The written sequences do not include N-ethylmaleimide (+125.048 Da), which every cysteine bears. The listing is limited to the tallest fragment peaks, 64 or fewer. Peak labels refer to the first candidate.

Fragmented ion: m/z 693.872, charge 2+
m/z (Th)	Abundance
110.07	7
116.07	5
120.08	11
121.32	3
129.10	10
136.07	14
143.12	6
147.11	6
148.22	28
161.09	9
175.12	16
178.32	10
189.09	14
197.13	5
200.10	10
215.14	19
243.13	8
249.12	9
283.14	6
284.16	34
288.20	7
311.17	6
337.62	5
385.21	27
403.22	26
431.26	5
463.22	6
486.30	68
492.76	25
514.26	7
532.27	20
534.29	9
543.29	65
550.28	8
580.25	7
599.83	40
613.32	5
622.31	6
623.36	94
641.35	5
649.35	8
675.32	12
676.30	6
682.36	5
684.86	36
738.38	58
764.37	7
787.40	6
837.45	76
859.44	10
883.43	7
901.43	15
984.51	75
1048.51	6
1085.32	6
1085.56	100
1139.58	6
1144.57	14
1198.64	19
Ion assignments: 175.12 y1; 288.20 y2; 486.30 y4; 623.36 y5; 738.38 y6; 837.45 y7; 984.51 y8; 492.76 y8++; 1085.56 y9; 543.29 y9++; 1198.64 y10; 599.83 y10++; 189.09 b2; 403.22 b4; 550.28 b5; 649.35 b6; 764.37 b7; 901.43 b8; 641.35 y11-H2O++; 284.16 b3-H2O; 385.21 b4-H2O; 532.27 b5-H2O; 883.43 b8-H2O; 161.09 a2; 684.86 parent-H2O++; 197.13 int TI-H2O; 215.14 int TI; 249.12 int TF; 463.22 int TFVD; 110.07 Imm-H; 120.08 Imm-F
Candidates:
* STITFVDHPTIR - 0.99
Theoretical neutral mass: 1385.7303 Da; Intensity explained: 80%; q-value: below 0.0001; Observed mass: 1385.729 Da; Termini: one end was not made by the enzyme

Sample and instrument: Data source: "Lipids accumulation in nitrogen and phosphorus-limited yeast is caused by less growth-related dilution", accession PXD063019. The study covers Yarrowia lipolytica and Rhodotorula toruloides. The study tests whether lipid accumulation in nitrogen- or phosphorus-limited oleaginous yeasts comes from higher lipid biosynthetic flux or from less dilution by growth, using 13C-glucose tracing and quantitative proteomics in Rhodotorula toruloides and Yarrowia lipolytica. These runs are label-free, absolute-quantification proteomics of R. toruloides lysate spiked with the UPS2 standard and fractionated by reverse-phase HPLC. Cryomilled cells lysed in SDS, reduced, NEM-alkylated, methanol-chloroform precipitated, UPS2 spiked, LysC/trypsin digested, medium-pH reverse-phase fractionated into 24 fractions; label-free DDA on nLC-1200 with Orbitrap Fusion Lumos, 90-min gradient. The sample: strain: IFO0880; material: cells; method: label-free data-dependent acquisition, Orbitrap Fusion Lumos. Proteins were subjected to digestion with trypsin. Fragmented by HCD.